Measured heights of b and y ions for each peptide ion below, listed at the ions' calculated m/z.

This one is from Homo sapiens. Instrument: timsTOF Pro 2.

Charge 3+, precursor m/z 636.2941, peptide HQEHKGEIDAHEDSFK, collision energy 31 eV
266.12 486 b2
417.19 669 y7(2+)
423.70 999 b7(2+)
496.24 612 y4
537.75 947 b9(2+)
624.28 439 y11(2+)
625.28 800 y5
641.80 727 b11(2+)
688.33 607 y12(2+)
706.32 591 b12(2+)
756.86 759 y13(2+)
762.34 701 y6
763.83 549 b13(2+)
807.35 837 b14(2+)
821.38 408 y14(2+)
833.38 408 y7
846.39 607 b7
880.88 476 b15(2+)
948.41 727 y8

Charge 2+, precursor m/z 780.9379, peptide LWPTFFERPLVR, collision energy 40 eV
274.19 232 y2
300.17 631 b2
397.22 422 b3
484.32 972 y4
498.27 159 b4
640.43 999 y5
645.34 194 b5
769.47 217 y6
916.54 376 y7
921.45 798 b7
1063.60 39 y8
1077.55 356 b8
1164.65 221 y9
1261.71 287 y10
1386.76 538 b11

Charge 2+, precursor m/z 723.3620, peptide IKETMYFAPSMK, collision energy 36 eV
371.23 187 b3
462.24 508 y4
843.41 963 y7
974.45 963 y8
984.49 419 b8
1075.50 651 y9
1168.57 999 b10
1204.54 589 y10

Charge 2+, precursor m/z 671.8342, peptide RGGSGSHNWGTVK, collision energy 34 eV
404.25 318 y4
502.24 999 b6
590.33 424 y5
704.37 274 y6
753.34 261 b8
939.42 367 b9
1196.56 605 b12

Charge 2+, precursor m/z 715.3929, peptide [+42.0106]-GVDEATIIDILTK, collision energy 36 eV
248.16 976 y2
474.33 905 y4
615.26 999 b6
815.52 991 y7
956.46 343 b9

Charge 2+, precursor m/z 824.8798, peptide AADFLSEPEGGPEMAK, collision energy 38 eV
258.11 867 b3
349.19 465 y3
405.18 565 b4
478.23 937 y4
518.26 921 b5
575.29 658 y5
605.29 953 b6
632.31 999 y6
689.33 976 y7
734.34 983 b7
915.42 805 y9
960.43 953 b9
1017.45 767 b10
1044.47 805 y10
1131.50 589 y11
1244.58 519 y12
1391.65 263 y13

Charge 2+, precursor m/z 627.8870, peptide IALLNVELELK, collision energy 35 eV
260.20 403 y2
298.21 324 b3
389.24 275 y3
411.30 307 b4
502.32 689 y4
525.34 365 b5
631.37 608 y5
730.43 348 y6
753.45 283 b7
844.48 999 y7
957.56 397 y8
1070.65 368 y9
1141.68 269 y10

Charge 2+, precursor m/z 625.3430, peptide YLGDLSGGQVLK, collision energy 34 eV
449.20 733 b4
601.37 776 y6
688.40 503 y7
801.48 719 y8
916.51 798 y9
973.53 999 y10
1086.62 295 y11

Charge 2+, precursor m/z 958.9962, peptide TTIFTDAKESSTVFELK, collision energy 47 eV
260.20 915 y2
316.19 999 b3
463.26 669 b4
536.31 876 y4
679.33 415 b6
750.37 461 b7
823.46 891 y7
910.49 292 y8
1007.50 707 b9
1039.53 277 y9
1167.63 792 y10
1238.66 546 y11
1353.69 522 y12
1381.68 415 b13

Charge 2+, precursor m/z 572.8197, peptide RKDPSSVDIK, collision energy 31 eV
260.20 808 y2
375.22 325 y3
400.23 897 b3
584.32 484 b5
745.41 681 y7
770.42 356 b7
885.44 999 b8
988.53 509 y9
998.53 636 b9

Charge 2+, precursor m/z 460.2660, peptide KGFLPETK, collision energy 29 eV
377.20 356 y3
446.28 999 b4
474.26 765 y4
672.37 585 b6
734.41 341 y6
773.42 536 b7
791.43 434 y7

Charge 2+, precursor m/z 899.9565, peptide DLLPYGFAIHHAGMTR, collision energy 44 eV
342.20 453 b3
407.21 693 y3
439.26 530 b4
464.23 399 y4
535.27 153 y5
672.32 300 y6
809.38 999 y7
877.45 399 b8
922.47 557 y8
993.50 377 y9
1127.59 262 b10
1140.57 442 y10
1197.59 415 y11
1264.65 328 b11
1457.71 508 y13

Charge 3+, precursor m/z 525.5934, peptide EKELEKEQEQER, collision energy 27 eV
281.14 35 y4(2+)
387.19 739 b3
538.25 637 y8(2+)
659.32 999 y10(2+)
689.32 484 y5
757.41 35 b6